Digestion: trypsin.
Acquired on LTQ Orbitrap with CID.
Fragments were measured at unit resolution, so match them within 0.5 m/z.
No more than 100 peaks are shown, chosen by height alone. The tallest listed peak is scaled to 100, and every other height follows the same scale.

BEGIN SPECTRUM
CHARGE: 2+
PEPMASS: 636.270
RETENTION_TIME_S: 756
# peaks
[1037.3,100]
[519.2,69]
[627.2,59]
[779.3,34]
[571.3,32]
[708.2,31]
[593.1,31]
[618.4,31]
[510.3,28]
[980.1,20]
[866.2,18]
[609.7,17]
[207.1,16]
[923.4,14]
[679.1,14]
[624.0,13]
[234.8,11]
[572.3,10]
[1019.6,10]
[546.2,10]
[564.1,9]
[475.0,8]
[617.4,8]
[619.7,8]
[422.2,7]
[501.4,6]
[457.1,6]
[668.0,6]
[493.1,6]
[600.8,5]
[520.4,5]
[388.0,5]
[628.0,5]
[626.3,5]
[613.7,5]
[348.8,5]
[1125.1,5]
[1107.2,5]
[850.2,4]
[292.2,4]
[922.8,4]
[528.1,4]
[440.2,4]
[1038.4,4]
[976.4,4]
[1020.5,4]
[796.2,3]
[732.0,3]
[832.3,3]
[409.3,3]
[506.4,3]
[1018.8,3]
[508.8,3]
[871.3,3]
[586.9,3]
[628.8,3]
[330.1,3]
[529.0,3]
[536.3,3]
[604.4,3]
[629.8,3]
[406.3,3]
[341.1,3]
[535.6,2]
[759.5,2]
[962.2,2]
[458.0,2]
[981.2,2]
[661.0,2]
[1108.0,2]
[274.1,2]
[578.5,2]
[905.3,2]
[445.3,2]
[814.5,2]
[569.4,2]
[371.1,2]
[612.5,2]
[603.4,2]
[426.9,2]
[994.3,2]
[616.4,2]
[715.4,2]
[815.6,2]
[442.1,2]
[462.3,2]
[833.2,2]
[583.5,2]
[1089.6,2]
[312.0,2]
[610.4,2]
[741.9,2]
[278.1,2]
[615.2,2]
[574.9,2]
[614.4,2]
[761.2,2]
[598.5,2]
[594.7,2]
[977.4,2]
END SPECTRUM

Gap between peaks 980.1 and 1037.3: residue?
Difference 57.2, in line with glycine (G) (residue mass 57.0).

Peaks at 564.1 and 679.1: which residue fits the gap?
Difference 115.0, in line with aspartate (D) (residue mass 115.0).

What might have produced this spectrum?
SFGGGSADGNGSMK
Reliability: near certain
Alternatives: none close

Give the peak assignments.
1037.3 is y12, 519.2 is y12 2+, 627.2 is p-H2O 2+, 779.3 is y8, 708.2 is y7, 593.1 is y6, 510.3 is y12-H2O 2+, 980.1 is y11, 866.2 is y9, 207.1 is a2, 923.4 is y10, 679.1 is b8, 234.8 is b2, 546.2 is b7-H2O, 564.1 is b7, 475.0 is b6-H2O, 422.2 is y4, 493.1 is b6, 388.0 is b5-H2O, 1107.2 is b13-H2O, 850.2 is b10, 292.2 is b3, 1038.4 is y12 isotope, 976.4 is b12-H2O, 832.3 is b10-H2O, 962.2 is y11-H2O, 981.2 is y11 isotope, 1108.0 is b13-H2O isotope, 274.1 is b3-H2O, 905.3 is y10-H2O, 994.3 is b12, 278.1 is y2

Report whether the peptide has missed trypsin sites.
It has none.

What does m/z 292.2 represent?
The peak at m/z 292.2 is the ion b3, which here means the first 3 residues (SFG), charge 1+.